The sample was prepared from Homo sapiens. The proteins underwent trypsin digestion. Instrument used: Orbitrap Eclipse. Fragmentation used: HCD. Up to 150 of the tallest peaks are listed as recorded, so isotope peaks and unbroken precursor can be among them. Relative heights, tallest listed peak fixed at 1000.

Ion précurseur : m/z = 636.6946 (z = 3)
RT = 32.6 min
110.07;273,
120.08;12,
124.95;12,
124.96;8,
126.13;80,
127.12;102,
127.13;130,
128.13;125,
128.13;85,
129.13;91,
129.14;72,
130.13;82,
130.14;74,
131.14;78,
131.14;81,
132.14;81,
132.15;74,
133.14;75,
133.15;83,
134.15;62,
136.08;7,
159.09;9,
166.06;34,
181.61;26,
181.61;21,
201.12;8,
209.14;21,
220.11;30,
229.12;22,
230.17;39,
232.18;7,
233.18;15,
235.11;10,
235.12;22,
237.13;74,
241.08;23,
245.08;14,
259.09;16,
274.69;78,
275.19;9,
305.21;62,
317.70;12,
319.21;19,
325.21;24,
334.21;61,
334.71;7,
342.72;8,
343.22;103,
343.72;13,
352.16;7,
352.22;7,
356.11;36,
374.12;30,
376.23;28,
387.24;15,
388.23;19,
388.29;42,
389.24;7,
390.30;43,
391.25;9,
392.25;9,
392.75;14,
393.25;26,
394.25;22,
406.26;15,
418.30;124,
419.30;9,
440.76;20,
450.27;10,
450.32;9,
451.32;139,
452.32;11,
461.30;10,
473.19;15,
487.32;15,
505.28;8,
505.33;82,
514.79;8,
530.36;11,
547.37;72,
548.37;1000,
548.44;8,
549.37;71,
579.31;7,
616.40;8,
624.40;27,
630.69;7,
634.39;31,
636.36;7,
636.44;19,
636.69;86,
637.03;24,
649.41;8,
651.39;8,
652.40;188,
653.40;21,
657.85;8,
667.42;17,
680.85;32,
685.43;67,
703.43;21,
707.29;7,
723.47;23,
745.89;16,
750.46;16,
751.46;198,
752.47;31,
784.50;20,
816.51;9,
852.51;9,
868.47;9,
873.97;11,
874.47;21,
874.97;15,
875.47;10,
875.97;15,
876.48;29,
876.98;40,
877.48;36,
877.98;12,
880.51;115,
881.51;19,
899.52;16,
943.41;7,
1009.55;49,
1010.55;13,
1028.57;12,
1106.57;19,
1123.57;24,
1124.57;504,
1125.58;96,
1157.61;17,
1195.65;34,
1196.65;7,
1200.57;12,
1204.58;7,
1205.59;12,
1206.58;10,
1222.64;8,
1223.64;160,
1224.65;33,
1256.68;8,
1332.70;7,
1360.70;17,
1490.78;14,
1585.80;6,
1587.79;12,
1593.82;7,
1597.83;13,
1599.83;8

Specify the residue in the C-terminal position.
Lysine, K.

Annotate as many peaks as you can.
548.37 y2, 1124.57 b7, 110.07 immonium H, 751.46 b4, 652.40 b3, 1223.64 b8, 451.32 y1, 127.13 tag reporter, 128.13 tag reporter, 418.30 b1, 880.51 b5, 343.22 y3^2+, 127.12 tag reporter, 1125.58 b7 isotope, 129.13 tag reporter, 636.69 parent^3+, 128.13 tag reporter, 133.15 tag reporter, 130.13 tag reporter, 505.33 b2, 131.14 tag reporter, 132.14 tag reporter, 126.13 tag reporter, 274.69 y2^2+, 131.14 tag reporter, 133.14 tag reporter, 130.14 tag reporter, 237.13 int VH, 132.15 tag reporter, 129.14 tag reporter, 549.37 y2 isotope, 685.43 y3, 305.21 whole tag, 134.15 tag reporter, 1009.55 b6, 390.30 a1, 356.11 int EED-18, 1195.65 a8, 1224.65 b8 isotope, 680.85 b9^2+, 634.39 b3-18, 752.47 b4 isotope, 374.12 int EED, 624.40 a3, 637.03 parent^3+ isotope, 723.47 a4, 241.08 int EE-18, 235.12 int HP, 229.12 int VE, 653.40 b3 isotope, 209.14 int VH-28, 784.50 y4, 881.51 b5 isotope, 1106.57 b7-18, 1157.61 y7, 1360.70 b9, 667.42 y3-18, 899.52 y5, 259.09 int EE, 745.89 y10^2+, 487.32 b2-18, 473.19 int VEED, 392.75 y4^2+, 1490.78 y10, 245.08 int ED, 343.72 y3^2+ isotope, 1010.55 b6 isotope, 1028.57 y6, 120.08 immonium F, 530.36 y2-18, 452.32 y1 isotope, 450.27 y5^2+, 235.11 int SF, 275.19 y2^2+ isotope, 852.51 a5, 419.30 b1 isotope, 1256.68 y8, 514.79 y6^2+, 201.12 int VE-28, 1196.65 a8 isotope, 630.69 parent-18^3+, 352.16 int DVH, 579.31 y7^2+, 1332.70 a9

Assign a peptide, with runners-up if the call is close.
{"(+304.21)-ISFVEEDVHPK(+304.21)": "confident"}